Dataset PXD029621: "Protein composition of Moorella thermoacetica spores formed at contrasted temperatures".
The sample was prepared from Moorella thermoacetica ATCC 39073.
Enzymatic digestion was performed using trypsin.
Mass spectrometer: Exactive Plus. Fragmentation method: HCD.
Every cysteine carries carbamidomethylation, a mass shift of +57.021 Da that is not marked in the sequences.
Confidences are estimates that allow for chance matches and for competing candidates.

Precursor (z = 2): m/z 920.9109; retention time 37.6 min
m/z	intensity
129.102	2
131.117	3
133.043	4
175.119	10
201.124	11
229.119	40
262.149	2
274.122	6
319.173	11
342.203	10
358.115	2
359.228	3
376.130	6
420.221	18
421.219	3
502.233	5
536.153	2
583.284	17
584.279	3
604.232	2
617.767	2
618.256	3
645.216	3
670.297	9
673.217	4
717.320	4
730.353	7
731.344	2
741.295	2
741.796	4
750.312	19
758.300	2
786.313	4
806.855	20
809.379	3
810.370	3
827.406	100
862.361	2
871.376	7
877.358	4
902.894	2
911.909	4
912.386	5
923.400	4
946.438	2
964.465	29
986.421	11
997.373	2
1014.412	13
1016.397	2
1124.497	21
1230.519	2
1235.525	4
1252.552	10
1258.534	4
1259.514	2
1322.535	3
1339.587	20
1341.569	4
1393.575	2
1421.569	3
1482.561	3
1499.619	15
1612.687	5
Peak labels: [(175.119, "y1 +R"), (262.149, "y2 +S"), (319.173, "y3 +G"), (420.221, "y4 +T"), (583.284, "y5 +Y"), (730.353, "y6 +F"), (827.406, "y7 +P"), (964.465, "y8 +H"), (1124.497, "y9 +C"), (1252.552, "y10 +Q"), (1339.587, "y11 +S"), (670.297, "y11 2+"), (1499.619, "y12 +C"), (750.312, "y12 2+"), (806.855, "y13 2+ +I"), (871.376, "y14 2+ +E"), (229.119, "b2 +VE"), (342.203, "b3 +I"), (502.233, "b4 +C"), (717.320, "b6 +SQ"), (877.358, "b7 +C"), (1014.412, "b8 +H"), (1258.534, "b10 +PF"), (1235.525, "y10-NH3"), (741.796, "y12-NH3 2+"), (201.124, "a2"), (986.421, "a8"), (911.909, "precursor-H2O 2+"), (274.122, "internal-IC"), (376.130, "internal-CSQ"), (133.043, "immonium C(cam)")]
Peptide: VEICSQCHPFYTGSR 99%
Modifications: only the fixed ones
Calculated monoisotopic mass: 1839.8032 Da
Protein match: Large ribosomal subunit protein bL31 (rpmE, Q2RFV8)
Position in protein: 33-47
Protein's organism: Moorella thermoacetica